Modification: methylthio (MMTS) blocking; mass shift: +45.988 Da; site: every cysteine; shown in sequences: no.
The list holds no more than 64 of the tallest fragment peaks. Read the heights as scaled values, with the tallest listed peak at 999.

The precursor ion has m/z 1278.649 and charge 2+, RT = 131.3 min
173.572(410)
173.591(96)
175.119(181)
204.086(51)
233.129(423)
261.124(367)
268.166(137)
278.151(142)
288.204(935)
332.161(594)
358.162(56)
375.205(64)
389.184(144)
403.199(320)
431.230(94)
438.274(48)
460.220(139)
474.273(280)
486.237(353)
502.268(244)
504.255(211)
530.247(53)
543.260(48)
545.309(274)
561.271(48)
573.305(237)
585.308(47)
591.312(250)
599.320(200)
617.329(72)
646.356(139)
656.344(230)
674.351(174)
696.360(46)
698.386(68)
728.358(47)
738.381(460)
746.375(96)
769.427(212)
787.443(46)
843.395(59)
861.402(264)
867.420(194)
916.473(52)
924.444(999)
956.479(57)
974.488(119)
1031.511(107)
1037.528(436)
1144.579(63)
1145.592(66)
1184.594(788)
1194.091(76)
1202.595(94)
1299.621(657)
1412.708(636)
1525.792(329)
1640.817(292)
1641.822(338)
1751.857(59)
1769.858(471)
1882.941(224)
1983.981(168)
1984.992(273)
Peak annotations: 175.119 = y(1), 288.204 = y(2), 591.312 = y(5), 738.381 = y(6), 867.420 = y(7), 924.444 = y(8), 1037.528 = y(9), 1184.594 = y(10), 1299.621 = y(11), 1412.708 = y(12), 1525.792 = y(13), 1640.817 = y(14), 1769.858 = y(15), 1882.941 = y(16), 1983.981 = y(17), 268.166 = b(3), 431.230 = b(4), 502.268 = b(5), 573.305 = b(6), 674.351 = b(7), 787.443 = b(8), 916.473 = b(9), 1031.511 = b(10), 1144.579 = b(11), 1751.857 = y(15)-H2O, 656.344 = b(7)-H2O, 769.427 = b(8)-H2O, 474.273 = a(5), 545.309 = a(6), 646.356 = a(7), 233.129 = internal PY-CO, 261.124 = internal PY, 332.161 = internal PYA, 358.162 = internal IED, 403.199 = internal PYAA, 617.329 = internal PYAATI, 1145.592 = b(11) isotope, 1641.822 = y(14) isotope, 1984.992 = y(17) isotope
Possible sequences:
  GLPYAATIEDILDFLGEFSTDIR | 99%
Intensity explained: 80%

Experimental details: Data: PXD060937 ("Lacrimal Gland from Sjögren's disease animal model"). The sample comes from Mus musculus. Lacrimal glands lysed in 8 M urea buffer, sonicated; 200 µg protein digested with trypsin/Lys-C on S-Trap; nanoLC (C18, 120 min gradient) on Orbitrap Fusion, DDA top-20 HCD, label-free quantitation. The proteins underwent trypsin digestion. Run on Orbitrap Fusion ETD, fragmented with HCD.